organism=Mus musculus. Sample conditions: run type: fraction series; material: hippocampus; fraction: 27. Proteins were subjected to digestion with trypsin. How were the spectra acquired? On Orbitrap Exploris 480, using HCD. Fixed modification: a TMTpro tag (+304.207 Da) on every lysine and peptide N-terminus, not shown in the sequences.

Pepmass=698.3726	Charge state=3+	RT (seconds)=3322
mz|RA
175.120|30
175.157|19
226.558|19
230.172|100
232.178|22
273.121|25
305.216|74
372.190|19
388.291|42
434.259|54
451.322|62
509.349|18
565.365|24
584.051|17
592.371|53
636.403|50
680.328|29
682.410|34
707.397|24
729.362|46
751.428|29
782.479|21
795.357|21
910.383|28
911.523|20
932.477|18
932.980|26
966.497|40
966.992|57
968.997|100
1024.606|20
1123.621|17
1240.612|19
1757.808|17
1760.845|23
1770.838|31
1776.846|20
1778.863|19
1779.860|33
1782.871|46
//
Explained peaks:
  451.322 y1
  565.365 y2
  636.403 y3
  751.428 y4
  592.371 y5 2+
  707.397 y7 2+
  434.259 b1
  680.328 b3
  795.357 b4
  910.383 b5
  729.362 b7 2+
  305.216 tag ion
Proposed peptide: EMDDDKDANK, probability 99%
Mass error: +1.5 ppm; Explained intensity: 36%; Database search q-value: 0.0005; Protein: Double-stranded RNA-binding protein Staufen homolog 2 (Stau2, Q8CJ67); Location: 197-206; Measured neutral mass: 2092.096 Da; Residues the ladder does not order: M2-D3